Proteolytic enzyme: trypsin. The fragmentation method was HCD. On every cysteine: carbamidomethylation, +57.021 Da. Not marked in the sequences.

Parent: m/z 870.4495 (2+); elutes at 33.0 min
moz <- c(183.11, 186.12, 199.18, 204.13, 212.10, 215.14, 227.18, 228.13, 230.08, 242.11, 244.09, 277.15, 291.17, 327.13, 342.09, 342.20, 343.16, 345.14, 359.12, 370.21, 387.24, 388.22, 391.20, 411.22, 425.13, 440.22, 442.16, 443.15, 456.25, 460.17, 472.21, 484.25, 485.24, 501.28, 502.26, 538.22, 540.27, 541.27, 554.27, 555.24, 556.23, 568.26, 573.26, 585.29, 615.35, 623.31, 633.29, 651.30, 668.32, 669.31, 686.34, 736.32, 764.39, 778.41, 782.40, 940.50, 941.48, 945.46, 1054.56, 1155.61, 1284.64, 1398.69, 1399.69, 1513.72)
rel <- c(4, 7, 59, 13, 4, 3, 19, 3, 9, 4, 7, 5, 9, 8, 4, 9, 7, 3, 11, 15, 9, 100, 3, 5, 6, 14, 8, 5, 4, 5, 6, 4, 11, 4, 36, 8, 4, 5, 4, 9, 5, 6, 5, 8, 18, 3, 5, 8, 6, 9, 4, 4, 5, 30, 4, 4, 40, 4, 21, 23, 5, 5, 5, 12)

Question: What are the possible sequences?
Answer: LLDNETLYYLNPSGK [0.99]

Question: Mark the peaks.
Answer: 186.12 = y(2)-H2O; 199.18 = a(2); 204.13 = y(2); 212.10 = NP internal; 215.14 = TL internal; 227.18 = b(2); 228.13 = LN internal; 230.08 = DN internal; 242.11 = PSG internal; 244.09 = NE internal; 277.15 = LY internal; 291.17 = y(3); 327.13 = NET-H2O internal; 342.20 = b(3); 343.16 = LDN internal; 345.14 = NET internal; 359.12 = DNE internal; 370.21 = y(4)-H2O; 388.22 = y(4); 391.20 = YLN internal; 440.22 = LYY internal; 456.25 = b(4); 460.17 = DNET internal; 472.21 = LDNE internal; 484.25 = y(5)-H2O; 485.24 = y(5)-NH3; 502.26 = y(5); 541.27 = TLYY internal; 554.27 = YYLN internal; 568.26 = b(5)-NH3; 585.29 = b(5); 615.35 = y(6); 668.32 = b(6)-H2O; 669.31 = b(6)-NH3; 686.34 = b(6); 778.41 = y(7); 782.40 = b(7)-NH3; 941.48 = y(8); 945.46 = b(8)-NH3; 1054.56 = y(9); 1155.61 = y(10); 1284.64 = y(11); 1398.69 = y(12); 1399.69 = y(12) isotope; 1513.72 = y(13)

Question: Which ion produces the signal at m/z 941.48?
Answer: Peak at m/z 941.48, assigned y(8): the last 8 residues (YYLNPSGK), charge 1+.

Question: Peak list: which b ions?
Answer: b2, b3, b4, b5 and b6.

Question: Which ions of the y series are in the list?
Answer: y2, y3, y4, y5, y6, y7, y8, y9, y10, y11, y12 and y13.